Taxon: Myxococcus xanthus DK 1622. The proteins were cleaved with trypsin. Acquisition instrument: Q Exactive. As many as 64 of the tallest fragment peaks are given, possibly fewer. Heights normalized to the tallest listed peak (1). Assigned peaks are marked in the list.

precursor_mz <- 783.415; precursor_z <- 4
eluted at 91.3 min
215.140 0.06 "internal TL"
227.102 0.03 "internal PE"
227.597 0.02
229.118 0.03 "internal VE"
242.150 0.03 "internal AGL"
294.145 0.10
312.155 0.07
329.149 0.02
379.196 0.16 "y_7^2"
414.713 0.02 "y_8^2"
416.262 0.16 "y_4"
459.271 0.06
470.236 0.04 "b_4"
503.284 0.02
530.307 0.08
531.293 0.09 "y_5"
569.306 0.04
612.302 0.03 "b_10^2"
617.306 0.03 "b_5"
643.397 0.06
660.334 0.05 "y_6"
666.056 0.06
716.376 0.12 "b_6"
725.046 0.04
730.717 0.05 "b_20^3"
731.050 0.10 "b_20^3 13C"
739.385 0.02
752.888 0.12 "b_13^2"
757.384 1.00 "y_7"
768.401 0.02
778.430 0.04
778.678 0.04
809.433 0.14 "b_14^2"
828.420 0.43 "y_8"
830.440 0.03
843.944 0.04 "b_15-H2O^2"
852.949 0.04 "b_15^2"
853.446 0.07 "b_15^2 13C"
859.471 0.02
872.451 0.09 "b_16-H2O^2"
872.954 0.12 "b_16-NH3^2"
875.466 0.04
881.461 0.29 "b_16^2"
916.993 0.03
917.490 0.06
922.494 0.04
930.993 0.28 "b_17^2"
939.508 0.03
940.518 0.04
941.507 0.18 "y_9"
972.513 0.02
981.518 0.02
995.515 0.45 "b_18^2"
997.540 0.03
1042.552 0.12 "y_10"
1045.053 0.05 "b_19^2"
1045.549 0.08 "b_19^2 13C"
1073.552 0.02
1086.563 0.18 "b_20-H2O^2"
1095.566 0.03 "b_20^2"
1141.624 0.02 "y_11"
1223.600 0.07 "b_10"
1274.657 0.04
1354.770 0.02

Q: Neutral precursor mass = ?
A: 3129.631 Da, which is the difference m/z − 1.00728 multiplied by 4.

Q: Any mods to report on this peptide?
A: Yes, the peptide has carbamidomethylation on C9.

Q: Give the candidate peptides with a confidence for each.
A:
  RTPDFVPLC[Carbamidomethyl]HPIALSGVEVTLAPEDAGLR, 99%

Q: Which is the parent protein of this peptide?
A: Molybdenum cofactor biosynthesis protein C (moaC, Q1DAX9), residues 56 to 84.

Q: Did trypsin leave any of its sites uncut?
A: Yes: after R1 (1 in all).

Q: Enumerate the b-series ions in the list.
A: b4, b5, b6, b10, b13, b14, b15, b16, b17, b18, b19 and b20.

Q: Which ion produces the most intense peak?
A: m/z: 757.384 | Ion: y_7 | Description: the last 7 residues (PEDAGLR), charge 1+